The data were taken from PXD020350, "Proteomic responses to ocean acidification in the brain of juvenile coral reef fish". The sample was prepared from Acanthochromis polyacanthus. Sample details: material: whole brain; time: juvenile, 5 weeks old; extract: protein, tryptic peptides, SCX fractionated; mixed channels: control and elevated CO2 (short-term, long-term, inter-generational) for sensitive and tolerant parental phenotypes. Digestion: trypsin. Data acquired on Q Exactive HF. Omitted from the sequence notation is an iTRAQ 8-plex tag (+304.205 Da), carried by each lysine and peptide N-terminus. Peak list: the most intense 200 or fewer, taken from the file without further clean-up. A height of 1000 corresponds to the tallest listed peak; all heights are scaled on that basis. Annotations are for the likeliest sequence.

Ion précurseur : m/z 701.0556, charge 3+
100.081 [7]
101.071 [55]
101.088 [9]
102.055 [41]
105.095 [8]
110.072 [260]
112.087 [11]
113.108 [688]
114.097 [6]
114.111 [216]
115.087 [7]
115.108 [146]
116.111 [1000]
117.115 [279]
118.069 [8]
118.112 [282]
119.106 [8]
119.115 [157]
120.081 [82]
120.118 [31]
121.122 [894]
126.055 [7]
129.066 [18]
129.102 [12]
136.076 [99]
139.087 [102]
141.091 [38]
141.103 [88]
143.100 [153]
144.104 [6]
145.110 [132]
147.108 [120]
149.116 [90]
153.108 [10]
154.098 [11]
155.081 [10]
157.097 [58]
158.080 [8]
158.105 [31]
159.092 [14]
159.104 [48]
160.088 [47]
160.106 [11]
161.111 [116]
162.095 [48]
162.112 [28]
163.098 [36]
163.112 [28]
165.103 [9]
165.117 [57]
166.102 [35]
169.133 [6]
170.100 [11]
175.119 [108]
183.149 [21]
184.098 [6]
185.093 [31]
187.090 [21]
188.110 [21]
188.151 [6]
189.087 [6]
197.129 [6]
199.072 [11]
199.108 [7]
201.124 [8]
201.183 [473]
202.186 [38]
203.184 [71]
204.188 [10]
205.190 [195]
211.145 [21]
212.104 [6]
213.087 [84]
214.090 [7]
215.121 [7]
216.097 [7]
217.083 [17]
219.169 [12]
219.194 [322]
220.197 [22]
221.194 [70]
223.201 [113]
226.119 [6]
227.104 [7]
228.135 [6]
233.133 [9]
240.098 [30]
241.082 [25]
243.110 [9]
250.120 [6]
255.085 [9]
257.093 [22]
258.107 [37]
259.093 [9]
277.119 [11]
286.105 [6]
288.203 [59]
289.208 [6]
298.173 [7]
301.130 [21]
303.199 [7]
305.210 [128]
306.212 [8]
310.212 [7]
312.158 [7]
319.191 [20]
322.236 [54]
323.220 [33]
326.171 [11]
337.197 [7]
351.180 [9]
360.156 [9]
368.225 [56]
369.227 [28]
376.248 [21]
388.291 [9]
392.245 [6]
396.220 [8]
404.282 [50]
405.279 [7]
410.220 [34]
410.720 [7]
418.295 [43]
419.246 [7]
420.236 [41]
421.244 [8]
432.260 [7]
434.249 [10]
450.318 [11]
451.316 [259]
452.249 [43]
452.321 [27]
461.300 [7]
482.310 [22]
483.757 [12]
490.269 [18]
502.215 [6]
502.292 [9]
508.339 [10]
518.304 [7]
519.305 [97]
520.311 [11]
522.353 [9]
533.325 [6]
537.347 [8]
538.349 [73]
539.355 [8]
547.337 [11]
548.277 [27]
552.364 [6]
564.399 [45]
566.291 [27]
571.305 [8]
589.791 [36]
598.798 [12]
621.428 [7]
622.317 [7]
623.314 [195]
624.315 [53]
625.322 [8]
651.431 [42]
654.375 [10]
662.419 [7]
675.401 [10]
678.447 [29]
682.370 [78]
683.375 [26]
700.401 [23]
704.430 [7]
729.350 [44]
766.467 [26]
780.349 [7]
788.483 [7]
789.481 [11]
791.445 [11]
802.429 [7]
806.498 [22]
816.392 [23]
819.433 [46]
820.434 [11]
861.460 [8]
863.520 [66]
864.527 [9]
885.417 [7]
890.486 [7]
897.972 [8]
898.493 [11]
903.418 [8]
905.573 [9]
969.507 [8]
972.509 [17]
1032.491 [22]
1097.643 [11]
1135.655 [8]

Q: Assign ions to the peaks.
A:
* 101.071 = Q immonium
* 102.055 = E immonium
* 110.072 = H immonium
* 113.108 = reporter
* 114.111 = reporter
* 115.108 = reporter
* 116.111 = reporter
* 117.115 = reporter
* 118.112 = reporter
* 119.106 = reporter
* 119.115 = reporter
* 120.118 = reporter
* 121.122 = reporter
* 136.076 = Y immonium
* 305.210 = intact tag
* 306.212 = intact tag 13C
* 404.282 = b1
* 410.220 = b4^2+
* 410.720 = b4^2+ 13C
* 451.316 = y1
* 452.321 = y1 13C
* 483.757 = b5^2+
* 519.305 = b2
* 520.311 = b2 13C
* 548.277 = b6^2+
* 564.399 = y2
* 589.791 = b7-H2O^2+
* 598.798 = b7^2+
* 654.375 = a3
* 678.447 = y3
* 682.370 = b3
* 683.375 = b3 13C
* 789.481 = y4-NH3
* 806.498 = y4
* 819.433 = b4
* 820.434 = b4 13C
* 905.573 = y5
* 1135.655 = y7

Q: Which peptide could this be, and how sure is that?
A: VDYHFETVQNLK (confidence 99%)

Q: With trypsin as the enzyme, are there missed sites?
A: The peptide contains none.